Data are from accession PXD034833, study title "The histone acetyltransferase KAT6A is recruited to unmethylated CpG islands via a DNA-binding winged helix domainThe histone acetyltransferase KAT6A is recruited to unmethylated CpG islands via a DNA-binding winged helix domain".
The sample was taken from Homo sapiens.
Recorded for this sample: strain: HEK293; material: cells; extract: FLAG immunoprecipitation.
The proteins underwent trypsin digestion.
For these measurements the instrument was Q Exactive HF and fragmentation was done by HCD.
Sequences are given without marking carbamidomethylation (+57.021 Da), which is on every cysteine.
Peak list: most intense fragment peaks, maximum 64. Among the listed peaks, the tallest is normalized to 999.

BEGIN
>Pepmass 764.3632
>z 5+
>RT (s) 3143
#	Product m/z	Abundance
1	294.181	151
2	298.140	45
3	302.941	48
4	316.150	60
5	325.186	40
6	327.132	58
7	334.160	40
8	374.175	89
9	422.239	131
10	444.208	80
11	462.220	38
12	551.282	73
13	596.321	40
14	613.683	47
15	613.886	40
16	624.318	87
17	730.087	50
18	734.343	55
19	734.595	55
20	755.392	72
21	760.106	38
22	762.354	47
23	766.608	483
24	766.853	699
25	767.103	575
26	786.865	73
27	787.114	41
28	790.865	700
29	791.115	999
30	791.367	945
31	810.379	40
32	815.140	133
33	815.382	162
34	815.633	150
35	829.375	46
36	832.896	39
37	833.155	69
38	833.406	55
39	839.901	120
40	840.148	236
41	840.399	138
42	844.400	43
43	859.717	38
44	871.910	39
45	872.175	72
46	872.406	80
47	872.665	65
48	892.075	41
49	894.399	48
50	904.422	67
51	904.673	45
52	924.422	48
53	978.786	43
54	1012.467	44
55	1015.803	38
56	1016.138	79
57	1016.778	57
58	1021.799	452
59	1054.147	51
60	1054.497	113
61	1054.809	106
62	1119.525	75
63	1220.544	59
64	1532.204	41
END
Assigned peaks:
y3 334.160
y4 462.220
y7 755.392
b3 374.175
b5 624.318
b7 810.379
b17^2 829.375
b24^3 791.367
b28^3 924.422
b29^3 978.786
b30^2 1532.204
b30^3 1021.799
b31^3 1054.147
b33^3 1119.525
y3-H2O 316.150
y4-H2O 444.208
b15-H2O^2 734.343
a5 596.321
internal PPV 294.181
internal PVQ 325.186
internal PPVQ 422.239
internal PPVQE 551.282
Sequence: LMELHGEGSSSGKATGDETGAKVERADGYEPPVQESV
ID confidence: 90%
PTMs: none
Calculated monoisotopic mass: 3816.7748 Da
Precursor error: +1.2 ppm
Share of listed intensity explained: 31%
Bonds covered: 11 of 36
Precursor neutral mass: 3816.780 Da